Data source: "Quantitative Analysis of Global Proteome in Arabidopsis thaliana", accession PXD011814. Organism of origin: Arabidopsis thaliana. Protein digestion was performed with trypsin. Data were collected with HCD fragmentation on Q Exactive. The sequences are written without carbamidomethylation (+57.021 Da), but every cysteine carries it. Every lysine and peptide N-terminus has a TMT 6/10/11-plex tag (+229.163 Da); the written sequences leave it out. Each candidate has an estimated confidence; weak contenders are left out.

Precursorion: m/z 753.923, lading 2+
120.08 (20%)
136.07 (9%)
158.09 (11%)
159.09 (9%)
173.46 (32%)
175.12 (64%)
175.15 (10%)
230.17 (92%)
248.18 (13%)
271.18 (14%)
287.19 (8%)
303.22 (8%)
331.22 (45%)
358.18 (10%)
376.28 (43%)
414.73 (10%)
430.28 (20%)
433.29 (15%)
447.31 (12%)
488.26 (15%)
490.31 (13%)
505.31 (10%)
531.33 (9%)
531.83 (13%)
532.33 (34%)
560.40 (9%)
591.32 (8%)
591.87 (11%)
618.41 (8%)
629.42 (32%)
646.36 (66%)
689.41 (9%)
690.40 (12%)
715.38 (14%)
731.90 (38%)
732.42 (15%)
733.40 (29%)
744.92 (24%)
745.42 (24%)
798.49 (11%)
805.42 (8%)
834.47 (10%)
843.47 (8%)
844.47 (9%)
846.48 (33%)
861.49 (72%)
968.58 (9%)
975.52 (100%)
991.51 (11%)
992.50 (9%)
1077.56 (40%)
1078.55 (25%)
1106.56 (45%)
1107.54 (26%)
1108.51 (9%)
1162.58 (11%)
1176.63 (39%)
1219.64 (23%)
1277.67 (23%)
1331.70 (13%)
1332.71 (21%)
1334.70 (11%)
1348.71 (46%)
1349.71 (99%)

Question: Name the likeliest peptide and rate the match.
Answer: TVTDSLEMLIR
Match probability: 99%

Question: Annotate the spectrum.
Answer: 175.12: y1; 532.33: y4; 861.49: y7; 1077.56: y9; 1176.63: y10; 331.22: b1; 430.28: b2; 531.33: b3; 646.36: b4; 733.40: b5; 846.48: b6; 975.52: b7; 1106.56: b8; 1219.64: b9; 1332.71: b10; 158.09: y1-NH3; 271.18: y2-NH3; 843.47: y7-H2O; 844.47: y7-NH3; 715.38: b5-H2O; 303.22: a1; 744.92: precursor-H2O++; 745.42: precursor-NH3++; 230.17: intact tag

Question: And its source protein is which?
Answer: Glutamate synthase 1 [NADH], chloroplastic (GLT1, Q9LV03), residues 133 to 143 (not unique: other genes encoding it, 3).

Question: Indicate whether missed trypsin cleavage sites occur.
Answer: Missed sites: 0.